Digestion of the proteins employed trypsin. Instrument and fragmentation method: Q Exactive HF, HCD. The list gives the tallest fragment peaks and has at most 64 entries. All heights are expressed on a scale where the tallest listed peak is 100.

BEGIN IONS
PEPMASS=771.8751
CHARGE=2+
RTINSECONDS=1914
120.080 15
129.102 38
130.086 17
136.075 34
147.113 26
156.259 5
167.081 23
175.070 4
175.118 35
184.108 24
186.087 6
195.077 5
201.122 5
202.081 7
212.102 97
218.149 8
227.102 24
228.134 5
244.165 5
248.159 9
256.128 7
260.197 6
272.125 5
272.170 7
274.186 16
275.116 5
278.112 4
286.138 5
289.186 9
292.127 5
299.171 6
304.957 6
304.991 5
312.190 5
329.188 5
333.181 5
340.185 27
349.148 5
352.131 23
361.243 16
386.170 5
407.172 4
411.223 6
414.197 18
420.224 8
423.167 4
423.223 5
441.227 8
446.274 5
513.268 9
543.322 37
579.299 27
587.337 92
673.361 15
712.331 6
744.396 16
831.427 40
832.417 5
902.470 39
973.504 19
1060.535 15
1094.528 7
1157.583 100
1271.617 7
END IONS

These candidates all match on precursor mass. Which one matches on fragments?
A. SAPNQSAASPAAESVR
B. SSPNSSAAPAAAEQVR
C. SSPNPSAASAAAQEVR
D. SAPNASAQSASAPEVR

Answer: C
The b and y ions that match come to 3 for A, 10 for B, 15 for C and 3 for D.

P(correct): 99%
Explained peaks: 1157.583 -> y12; 831.427 -> y8; 902.470 -> y9; 175.118 -> y1; 579.299 -> y12^2; 973.504 -> y10; 414.197 -> int PSAAS; 744.396 -> y7; 274.186 -> y2; 673.361 -> y6; 1060.535 -> y11; 513.268 -> y4-H2O; 256.128 -> int PSA; 1271.617 -> y13; 712.331 -> b8; 386.170 -> b4; 272.125 -> b3; 175.070 -> b2